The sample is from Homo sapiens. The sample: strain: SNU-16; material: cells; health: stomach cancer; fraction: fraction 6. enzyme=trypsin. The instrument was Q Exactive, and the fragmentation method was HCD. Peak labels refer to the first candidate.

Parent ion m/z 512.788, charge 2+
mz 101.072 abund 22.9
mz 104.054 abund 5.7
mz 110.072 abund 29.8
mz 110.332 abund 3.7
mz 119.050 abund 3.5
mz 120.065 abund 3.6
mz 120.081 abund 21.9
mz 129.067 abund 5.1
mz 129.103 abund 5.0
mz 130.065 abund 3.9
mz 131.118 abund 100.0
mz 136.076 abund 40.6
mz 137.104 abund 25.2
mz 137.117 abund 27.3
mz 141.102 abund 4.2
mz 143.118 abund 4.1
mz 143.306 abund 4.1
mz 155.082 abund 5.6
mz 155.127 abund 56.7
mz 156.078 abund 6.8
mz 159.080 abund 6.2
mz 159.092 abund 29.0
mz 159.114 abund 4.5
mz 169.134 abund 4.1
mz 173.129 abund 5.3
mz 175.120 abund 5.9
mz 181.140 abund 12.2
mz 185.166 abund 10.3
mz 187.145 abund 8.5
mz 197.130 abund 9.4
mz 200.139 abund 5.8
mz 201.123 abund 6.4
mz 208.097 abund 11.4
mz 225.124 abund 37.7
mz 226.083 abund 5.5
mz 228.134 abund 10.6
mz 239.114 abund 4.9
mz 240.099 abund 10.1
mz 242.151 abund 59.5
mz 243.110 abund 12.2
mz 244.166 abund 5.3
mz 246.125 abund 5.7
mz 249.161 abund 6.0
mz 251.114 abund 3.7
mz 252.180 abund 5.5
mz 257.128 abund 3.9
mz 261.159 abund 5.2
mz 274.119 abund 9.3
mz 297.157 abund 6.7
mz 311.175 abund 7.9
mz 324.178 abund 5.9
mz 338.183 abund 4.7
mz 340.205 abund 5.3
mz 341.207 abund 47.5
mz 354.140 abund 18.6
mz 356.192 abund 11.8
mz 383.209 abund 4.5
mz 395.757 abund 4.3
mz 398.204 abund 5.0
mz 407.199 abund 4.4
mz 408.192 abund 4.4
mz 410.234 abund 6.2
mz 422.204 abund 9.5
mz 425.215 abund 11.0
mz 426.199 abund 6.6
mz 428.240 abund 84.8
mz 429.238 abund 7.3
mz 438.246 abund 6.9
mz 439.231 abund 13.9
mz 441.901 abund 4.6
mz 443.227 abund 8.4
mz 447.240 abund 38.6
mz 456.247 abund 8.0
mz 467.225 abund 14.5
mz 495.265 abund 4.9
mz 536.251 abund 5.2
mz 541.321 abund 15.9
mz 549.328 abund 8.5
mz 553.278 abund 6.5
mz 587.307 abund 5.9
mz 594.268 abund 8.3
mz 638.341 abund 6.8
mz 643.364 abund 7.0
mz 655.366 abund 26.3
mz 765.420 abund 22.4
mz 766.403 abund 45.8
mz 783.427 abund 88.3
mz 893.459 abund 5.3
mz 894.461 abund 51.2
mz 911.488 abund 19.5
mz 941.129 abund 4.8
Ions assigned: y1 +K(+8) at 155.127 | y2 +W at 341.207 | y3 +S at 428.240 | y4 +I at 541.321 | y5 +N at 655.366 | y6 +Q at 783.427 | y7 +Q at 911.488 | y7^2+ at 456.247 | b2 +LQ at 242.151 | y1-18 at 137.117 | y2-17 at 324.178 | y5-17 at 638.341 | y6-18 at 765.420 | y6-17 at 766.403 | y6-18^2+ at 383.209 | y7-17 at 894.461 | y7-18^2+ at 447.240 | b2-17 at 225.124 | b4-17 at 467.225 | internal IS-28 at 173.129 | internal NI-28 at 200.139 | internal IS at 201.123 | internal NI at 228.134 | internal QN at 243.110 | internal SW-28 at 246.125 | internal QQ at 257.128 | internal SW at 274.119 | internal QNI at 356.192 | internal QNIS at 443.227 | imm Q at 101.072 | imm W at 159.092
Top candidate: LQQNISWK(+8)
Assignment confidence: near certain, 99%
Modifications: a heavy SILAC label on K8
Elemental formula: C40[13C]6H73N11[15N]2O13
Explained intensity: 58%
Bonds covered: 7 of 7
Source protein: HEAT repeat-containing protein 1 (HEATR1, Q9H583)
Position in protein: 1627-1634
Species: Homo sapiens
Observed mass: 1023.561 Da